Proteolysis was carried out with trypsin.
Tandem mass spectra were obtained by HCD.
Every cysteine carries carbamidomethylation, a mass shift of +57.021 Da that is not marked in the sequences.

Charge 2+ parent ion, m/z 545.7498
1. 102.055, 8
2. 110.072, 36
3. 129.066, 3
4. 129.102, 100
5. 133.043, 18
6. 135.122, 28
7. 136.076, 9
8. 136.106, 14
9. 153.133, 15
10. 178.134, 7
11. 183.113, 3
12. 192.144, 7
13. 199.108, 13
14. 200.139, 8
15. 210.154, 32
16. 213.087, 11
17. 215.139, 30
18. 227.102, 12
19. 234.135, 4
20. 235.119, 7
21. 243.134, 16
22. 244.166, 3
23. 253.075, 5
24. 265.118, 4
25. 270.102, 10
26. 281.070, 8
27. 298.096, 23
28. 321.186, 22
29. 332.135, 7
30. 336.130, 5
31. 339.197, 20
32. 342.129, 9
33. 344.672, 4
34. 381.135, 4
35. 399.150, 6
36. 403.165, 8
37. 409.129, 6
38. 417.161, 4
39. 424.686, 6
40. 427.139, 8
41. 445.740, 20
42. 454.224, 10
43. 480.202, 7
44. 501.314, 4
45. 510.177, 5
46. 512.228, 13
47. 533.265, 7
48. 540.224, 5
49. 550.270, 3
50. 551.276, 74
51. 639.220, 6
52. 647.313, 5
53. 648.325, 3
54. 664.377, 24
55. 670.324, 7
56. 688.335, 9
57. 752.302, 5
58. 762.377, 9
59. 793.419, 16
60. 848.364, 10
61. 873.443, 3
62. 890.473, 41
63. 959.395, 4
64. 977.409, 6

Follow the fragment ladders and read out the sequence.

A neutral mass of 1089.485 Da follows from the precursor at m/z 545.7498 with charge 2+.

y series from the C-terminal end, starting value H2O + H+ (19.018):
y1 153.133: +134.115 = K(+6.02)
y2 210.154: +57.021 = G
y3 339.197: +129.043 = E
y4 454.224: +115.027 = D
y5 551.276: +97.052 = P
y6 688.335: +137.059 = H
y7 848.364: +160.029 = C(+57.02)
y8 977.409: +129.045 = E
The gap from the last y ion to the whole peptide (MH+) is 113.08, which corresponds to L/I

b ions, from the N-terminus, starting at a proton (1.007):
b2 243.134: +242.127 = possibly E + L/I, or K + N (order not shown)
b3 403.165: +160.031 = C(+57.02)
b4 540.224: +137.059 = H
b6 752.302: +212.078 = possibly D + P (order not shown)
From the final b ion to the full peptide (MH+, water subtracted): 320.18 = a stretch of undetermined residues

Peptide match IECHPDEGK[+6.0201]; calc. mass 1089.486 Da. These steps cannot tell L from I.

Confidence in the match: 99%
Fragment assignments: 102.055: imm E | 110.072: imm H | 133.043: imm C(cam) | 135.122: y(1)-H2O | 136.106: y(1)-NH3 | 153.133: y(1) | 192.144: y(2)-H2O | 210.154: y(2) | 213.087: internal PD | 215.139: a(2) | 235.119: internal HP | 243.134: b(2) | 270.102: internal CH-CO | 298.096: internal CH | 321.186: y(3)-H2O | 339.197: y(3) | 342.129: internal PDE | 344.672: y(6)(2+) | 399.150: internal PDEG | 403.165: b(3) | 409.129: internal ECH-H2O | 424.686: y(7)(2+) | 427.139: internal ECH | 454.224: y(4) | 480.202: y(8)-H2O(2+) | 510.177: internal CHPD | 512.228: a(4) | 533.265: y(5)-H2O | 540.224: b(4) | 551.276: y(5) | 670.324: y(6)-H2O | 688.335: y(6) | 752.302: b(6) | 848.364: y(7) | 959.395: y(8)-H2O | 977.409: y(8)